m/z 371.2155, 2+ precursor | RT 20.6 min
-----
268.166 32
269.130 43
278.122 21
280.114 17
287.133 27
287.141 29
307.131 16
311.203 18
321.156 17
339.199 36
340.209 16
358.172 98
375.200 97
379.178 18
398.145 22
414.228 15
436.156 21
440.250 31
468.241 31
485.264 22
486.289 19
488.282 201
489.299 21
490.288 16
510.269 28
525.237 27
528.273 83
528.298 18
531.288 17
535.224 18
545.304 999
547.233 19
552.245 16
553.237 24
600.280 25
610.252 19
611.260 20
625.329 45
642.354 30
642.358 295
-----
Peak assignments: [(375.200, "y3 +AER"), (488.282, "y4 +L"), (545.304, "y5 +G"), (642.358, "y6 +P"), (287.133, "y2-NH3"), (358.172, "y3-NH3"), (528.273, "y5-NH3"), (625.329, "y6-NH3"), (268.166, "int. PGL"), (468.241, "int. PGLAE")]
Match: VPGLAER, probability 0.98
Calculated mass: 740.4181 Da; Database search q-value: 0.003; Measured neutral mass: 740.416 Da; Residues whose order the peaks leave open: A5-R7

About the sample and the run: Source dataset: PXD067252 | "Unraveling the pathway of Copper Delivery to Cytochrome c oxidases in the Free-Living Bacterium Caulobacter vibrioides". The sample material stems from Caulobacter vibrioides NA1000. Sample conditions: strain: NA1000; material: whole cells. Digested with trypsin. Instrument of acquisition: timsTOF Pro.